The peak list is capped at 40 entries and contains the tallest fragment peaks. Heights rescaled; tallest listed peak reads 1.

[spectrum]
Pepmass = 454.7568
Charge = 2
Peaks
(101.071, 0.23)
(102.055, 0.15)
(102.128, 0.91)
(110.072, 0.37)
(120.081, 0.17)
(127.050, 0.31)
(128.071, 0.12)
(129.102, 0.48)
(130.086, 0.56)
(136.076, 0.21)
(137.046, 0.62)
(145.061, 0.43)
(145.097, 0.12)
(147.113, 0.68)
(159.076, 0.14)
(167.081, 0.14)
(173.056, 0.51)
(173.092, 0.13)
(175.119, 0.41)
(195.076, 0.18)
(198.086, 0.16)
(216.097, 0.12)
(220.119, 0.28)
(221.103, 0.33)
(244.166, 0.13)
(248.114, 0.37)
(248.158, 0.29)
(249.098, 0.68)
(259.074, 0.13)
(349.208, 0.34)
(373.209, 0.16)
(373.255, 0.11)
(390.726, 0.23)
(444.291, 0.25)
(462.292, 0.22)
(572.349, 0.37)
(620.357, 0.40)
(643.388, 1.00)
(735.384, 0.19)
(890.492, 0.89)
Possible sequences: {"QHAQAVVR": 0.99}
Modifications: none
Theoretical neutral mass: 907.4988 Da
Error: +0.3 ppm
Explained intensity: 30%
Bonds covered: 6 of 7
Species: Danio rerio
Neutral mass: 907.499 Da
Order taken from the database: none
Annotated peaks:
- a1, 101.07
- immonium H, 110.07
- y1, 175.12
- b2-H2O, 248.11
- b2-NH3, 249.10
- y3, 373.26
- y7++, 390.73
- y4, 444.29
- y5, 572.35
- y6, 643.39

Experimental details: Sample origin: Danio rerio. The study tests how loss of Opa1, the gene behind autosomal optic atrophy, affects mitochondrial proteins in vivo, using zebrafish opa1 crispant larvae. Heads of opa1 crispant and buffer-injected control larvae at about 123 hours post fertilisation were compared by label-free proteomics. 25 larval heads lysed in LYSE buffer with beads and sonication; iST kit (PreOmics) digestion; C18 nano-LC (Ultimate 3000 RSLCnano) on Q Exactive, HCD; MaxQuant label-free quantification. Sample conditions: material: larval heads. Proteins were cut into peptides with trypsin. Source instrument: Q Exactive. Fragments with a clear isotope pattern were recalculated as singly charged ions.